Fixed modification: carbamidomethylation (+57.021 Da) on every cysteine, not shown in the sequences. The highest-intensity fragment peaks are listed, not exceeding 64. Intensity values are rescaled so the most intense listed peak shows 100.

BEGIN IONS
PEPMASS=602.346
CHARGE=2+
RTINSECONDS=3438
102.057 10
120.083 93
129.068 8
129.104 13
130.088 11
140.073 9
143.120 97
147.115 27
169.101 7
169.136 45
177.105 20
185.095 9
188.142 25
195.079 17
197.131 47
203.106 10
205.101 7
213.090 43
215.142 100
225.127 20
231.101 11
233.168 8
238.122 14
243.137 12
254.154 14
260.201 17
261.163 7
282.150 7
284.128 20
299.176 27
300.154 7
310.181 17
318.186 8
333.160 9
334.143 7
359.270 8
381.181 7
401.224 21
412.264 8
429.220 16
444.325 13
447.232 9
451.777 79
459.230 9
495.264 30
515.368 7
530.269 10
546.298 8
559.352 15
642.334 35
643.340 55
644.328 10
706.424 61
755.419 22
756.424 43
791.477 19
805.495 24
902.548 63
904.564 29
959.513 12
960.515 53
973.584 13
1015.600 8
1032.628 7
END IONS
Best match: ETAPVFDALLK [high, 99%]
Calculated mass: 1202.6547 Da | Matched intensity: 38% | Bonds covered: 8 of 10 | Protein's organism: Brochothrix thermosphacta | Order not fixed by the main ion series: E1-T2, A8-L9
Annotation:
a1 102.06
Imm-F 120.08
y1-H2O 129.10
y1-NH3 130.09
y1 147.12
a2 203.11
b2-H2O 213.09
b2 231.10
y2 260.20
b3-H2O 284.13
int. FDA 334.14
b4-H2O 381.18
y4 444.33
int. FDAL 447.23
y8++ 451.78
int. PVFD 459.23
int. PVFDA 530.27
y5 559.35
y6 706.42
y7 805.50
y8 902.55
y9 973.58

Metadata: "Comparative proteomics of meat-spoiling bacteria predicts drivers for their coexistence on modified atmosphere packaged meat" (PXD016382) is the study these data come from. Conditions of this sample: material: bacterial cells; medium: meat simulation medium; time: exponential growth phase. Digestion protease: trypsin. Instrument used: Q Exactive HF-X. Fragmentation used: HCD.